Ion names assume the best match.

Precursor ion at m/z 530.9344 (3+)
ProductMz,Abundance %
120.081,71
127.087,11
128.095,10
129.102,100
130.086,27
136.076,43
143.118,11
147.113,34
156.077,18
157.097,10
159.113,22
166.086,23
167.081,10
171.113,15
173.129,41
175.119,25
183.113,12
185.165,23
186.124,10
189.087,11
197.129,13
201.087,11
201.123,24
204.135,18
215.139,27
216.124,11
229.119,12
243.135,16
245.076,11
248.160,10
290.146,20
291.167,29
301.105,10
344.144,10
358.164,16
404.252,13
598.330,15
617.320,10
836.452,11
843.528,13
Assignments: y(1) +K = 147.113 | y(2) +G = 204.135 | y(3) +S = 291.167 | y(4) +I = 404.252 | y(12)²⁺ = 617.320 | b(2) +IE = 243.135 | b(3) +D = 358.164 | y(1)-H2O = 129.102 | y(1)-NH3 = 130.086 | y(2)-H2O = 186.124 | a(2) = 215.139 | int. EDV = 344.144
Candidate sequences:
#1 IEDVEASSENIISGK | strong, 90%
Modified residues: none; Calculated monoisotopic mass: 1589.7784 Da; Mass error: +1.8 ppm; Share of listed intensity explained: 38%; Backbone bonds with an ion: 6 of 14; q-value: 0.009; Neutral mass: 1589.781 Da; Residues the ladder does not order: I1-E2, V4-I11

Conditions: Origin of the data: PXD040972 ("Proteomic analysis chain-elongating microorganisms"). Sample details: organism: Clostridium kluyveri-dominated enrichment culture; material: cell pellet; medium: mineral medium. The digestion used trypsin. Instrument: Q Exactive (fragmentation by HCD).